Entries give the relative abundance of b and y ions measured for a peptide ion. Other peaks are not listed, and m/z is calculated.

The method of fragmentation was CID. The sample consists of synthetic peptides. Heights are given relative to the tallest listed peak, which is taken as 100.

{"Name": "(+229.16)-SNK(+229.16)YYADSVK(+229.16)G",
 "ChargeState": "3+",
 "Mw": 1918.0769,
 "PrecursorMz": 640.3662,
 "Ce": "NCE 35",
 "peak_list": [[317.202,4,"b1+"],[394.755,14,"b3++"],[403.234,1,"y6++"],[431.245,2,"b2+"],[433.297,19,"y2+"],[476.287,31,"b4++"],[532.366,9,"y3+"],[557.818,54,"b5++"],[593.337,37,"b6++"],[619.398,94,"y4+"],[650.851,100,"b7++"],[694.367,15,"b8++"],[734.425,22,"y5+"],[743.901,15,"b9++"],[744.927,7,"y9++"],[788.503,2,"b3+"],[801.948,7,"y10++"],[805.462,22,"y6+"],[951.566,1,"b4+"],[968.525,10,"y7+"],[1131.588,4,"y8+"],[1300.694,4,"b7+"],[1486.794,1,"b9+"]]}

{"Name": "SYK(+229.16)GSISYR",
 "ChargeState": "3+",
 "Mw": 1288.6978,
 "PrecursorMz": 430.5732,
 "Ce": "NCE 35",
 "peak_list": [[175.119,4,"y1+"],[251.103,16,"b2+"],[269.653,2,"y4++"],[304.684,24,"b3++"],[313.169,3,"y5++"],[333.195,6,"b4++"],[338.182,4,"y2+"],[341.680,5,"y6++"],[376.711,16,"b5++"],[520.309,100,"y7++"],[538.298,26,"y4+"],[558.300,1,"b8++"],[608.361,5,"b3+"],[625.330,6,"y5+"],[665.382,3,"b4+"],[682.352,16,"y6+"]]}

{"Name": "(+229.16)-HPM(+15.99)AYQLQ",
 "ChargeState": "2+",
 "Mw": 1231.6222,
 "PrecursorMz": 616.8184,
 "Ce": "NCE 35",
 "peak_list": [[260.160,10,"y2+"],[367.229,16,"b1+"],[388.219,7,"y3+"],[423.212,4,"b5++"],[464.282,2,"b2+"],[487.242,92,"b6++"],[543.784,100,"b7++"],[551.282,25,"y4+"],[611.317,5,"b3+"],[682.354,3,"b4+"],[769.355,1,"y6+"],[845.418,10,"b5+"],[866.408,6,"y7+"],[973.476,6,"b6+"],[1086.560,3,"b7+"]]}

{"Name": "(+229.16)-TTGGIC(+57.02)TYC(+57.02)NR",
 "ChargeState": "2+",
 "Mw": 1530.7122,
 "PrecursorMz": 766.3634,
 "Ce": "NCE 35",
 "peak_list": [[289.162,9,"y2+"],[331.218,29,"b1+"],[357.155,1,"y5++"],[432.266,27,"b2+"],[437.171,2,"y6++"],[449.193,10,"y3+"],[489.287,21,"b3+"],[522.224,4,"y8++"],[546.308,39,"b4+"],[550.734,1,"y9++"],[601.258,7,"y10++"],[612.256,23,"y4+"],[659.393,65,"b5+"],[713.304,38,"y5+"],[819.423,43,"b6+"],[873.334,54,"y6+"],[920.471,45,"b7+"],[986.418,15,"y7+"],[1043.440,36,"y8+"],[1083.534,47,"b8+"],[1100.461,77,"y9+"],[1201.509,100,"y10+"],[1243.565,31,"b9+"],[1357.608,60,"b10+"]]}